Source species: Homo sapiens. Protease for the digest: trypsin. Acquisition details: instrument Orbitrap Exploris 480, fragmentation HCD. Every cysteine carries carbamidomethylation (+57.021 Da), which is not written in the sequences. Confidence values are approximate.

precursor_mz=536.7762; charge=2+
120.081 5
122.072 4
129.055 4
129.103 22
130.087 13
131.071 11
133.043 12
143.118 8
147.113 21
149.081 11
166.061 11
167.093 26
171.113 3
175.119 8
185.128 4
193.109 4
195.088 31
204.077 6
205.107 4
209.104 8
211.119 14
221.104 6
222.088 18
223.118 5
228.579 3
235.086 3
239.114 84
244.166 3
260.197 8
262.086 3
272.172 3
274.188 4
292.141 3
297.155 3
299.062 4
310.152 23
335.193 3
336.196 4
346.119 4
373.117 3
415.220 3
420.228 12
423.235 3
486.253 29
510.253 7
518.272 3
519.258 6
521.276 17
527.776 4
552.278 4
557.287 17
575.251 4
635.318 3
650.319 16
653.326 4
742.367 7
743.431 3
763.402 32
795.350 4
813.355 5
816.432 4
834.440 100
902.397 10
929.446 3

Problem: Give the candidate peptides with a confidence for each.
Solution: THALETCLK
Match probability: 0.99
Close rivals: -

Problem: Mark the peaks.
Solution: 129.103 [y1-H2O]; 130.087 [y1-NH3]; 133.043 [immonium C(cam)]; 147.113 [y1]; 185.128 [internal AL]; 209.104 [internal HA]; 211.119 [a2]; 221.104 [b2-H2O]; 239.114 [b2]; 260.197 [y2]; 262.086 [internal TC]; 292.141 [b3-H2O]; 310.152 [b3]; 415.220 [internal ALET]; 420.228 [y3]; 423.235 [b4]; 486.253 [y8 2+]; 521.276 [y4]; 527.776 [prec-H2O 2+]; 552.278 [b5]; 635.318 [b6-H2O]; 650.319 [y5]; 653.326 [b6]; 763.402 [y6]; 795.350 [b7-H2O]; 813.355 [b7]; 816.432 [y7-H2O]; 834.440 [y7]